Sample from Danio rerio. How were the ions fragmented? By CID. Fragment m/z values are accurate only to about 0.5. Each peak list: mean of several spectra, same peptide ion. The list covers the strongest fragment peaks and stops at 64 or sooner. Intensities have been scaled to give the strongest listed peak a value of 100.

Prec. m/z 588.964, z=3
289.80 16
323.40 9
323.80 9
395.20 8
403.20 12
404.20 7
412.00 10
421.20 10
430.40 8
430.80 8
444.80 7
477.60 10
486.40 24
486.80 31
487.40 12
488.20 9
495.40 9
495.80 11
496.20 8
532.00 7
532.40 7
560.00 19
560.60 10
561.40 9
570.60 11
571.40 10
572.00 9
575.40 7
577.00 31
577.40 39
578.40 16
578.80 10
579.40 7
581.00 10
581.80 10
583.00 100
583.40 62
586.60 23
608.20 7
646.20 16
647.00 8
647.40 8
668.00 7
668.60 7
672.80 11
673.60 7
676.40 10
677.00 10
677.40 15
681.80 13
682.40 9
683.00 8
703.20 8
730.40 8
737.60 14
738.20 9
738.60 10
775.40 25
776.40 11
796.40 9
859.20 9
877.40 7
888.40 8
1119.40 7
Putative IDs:
1. QLAVYQSSLENELDR (confident, 99%)
Modifications: none
Elemental formula: C75H121N21O28
Cleavages seen: 8 of 14
Interpreted peaks:
289.80 16 none
323.40 9 none
323.80 9 y(5)²⁺
395.20 8 b(4)-NH3
403.20 12 y(3)
404.20 7 none
412.00 10 b(4)
421.20 10 none
430.40 8 none
430.80 8 none
444.80 7 y(7)²⁺
477.60 10 none
486.40 24 none
486.80 31 b(9)-H2O²⁺
487.40 12 none
488.20 9 none
495.40 9 none
495.80 11 b(9)²⁺
496.20 8 none
532.00 7 none
532.40 7 none
560.00 19 none
560.60 10 b(10)²⁺
561.40 9 none
570.60 11 none
571.40 10 none
572.00 9 none
575.40 7 b(5)
577.00 31 none
577.40 39 none
578.40 16 none
578.80 10 none
579.40 7 none
581.00 10 none
581.80 10 none
583.00 100 parent-H2O³⁺
583.40 62 none
586.60 23 none
608.20 7 b(11)-H2O²⁺
646.20 16 y(5)
647.00 8 none
647.40 8 none
668.00 7 none
668.60 7 none
672.80 11 b(12)-H2O²⁺
673.60 7 none
676.40 10 none
677.00 10 none
677.40 15 y(11)²⁺
681.80 13 b(12)²⁺
682.40 9 none
683.00 8 none
703.20 8 b(6)
730.40 8 none
737.60 14 none
738.20 9 b(13)²⁺
738.60 10 none
775.40 25 y(6)
776.40 11 y(6) isotope
796.40 9 none
859.20 9 none
877.40 7 b(8)
888.40 8 y(7)
1119.40 7 b(10)